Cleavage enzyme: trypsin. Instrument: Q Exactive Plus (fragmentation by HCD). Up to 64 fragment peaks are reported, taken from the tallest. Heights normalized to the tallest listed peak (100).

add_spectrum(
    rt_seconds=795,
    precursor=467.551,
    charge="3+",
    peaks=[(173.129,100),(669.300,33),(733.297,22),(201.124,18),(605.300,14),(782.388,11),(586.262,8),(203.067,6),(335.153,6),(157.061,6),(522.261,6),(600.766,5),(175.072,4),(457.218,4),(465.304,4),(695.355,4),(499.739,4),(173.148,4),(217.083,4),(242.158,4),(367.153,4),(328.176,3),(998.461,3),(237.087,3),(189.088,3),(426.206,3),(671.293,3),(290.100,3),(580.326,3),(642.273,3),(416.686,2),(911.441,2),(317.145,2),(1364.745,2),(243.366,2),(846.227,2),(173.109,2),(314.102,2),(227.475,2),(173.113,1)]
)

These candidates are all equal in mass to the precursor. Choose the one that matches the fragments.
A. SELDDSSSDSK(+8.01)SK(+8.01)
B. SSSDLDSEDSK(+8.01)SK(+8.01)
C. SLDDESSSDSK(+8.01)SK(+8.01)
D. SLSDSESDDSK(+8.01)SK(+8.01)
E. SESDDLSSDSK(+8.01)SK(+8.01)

D, namely SLSDSESDDSK(+8.01)SK(+8.01).

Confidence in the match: almost certain, 99%
Annotated peaks: {"173.129": "a2", "175.072": "internal SD-CO", "189.088": "internal SE-CO", "201.124": "b2", "203.067": "internal SD", "217.083": "internal SE", "242.158": "y2", "290.100": "internal SDS", "426.206": "internal DSK(+8.01)S", "465.304": "y4", "499.739": "y9 2+", "580.326": "y5", "600.766": "y11 2+", "695.355": "y6", "782.388": "y7", "911.441": "y8", "998.461": "y9"}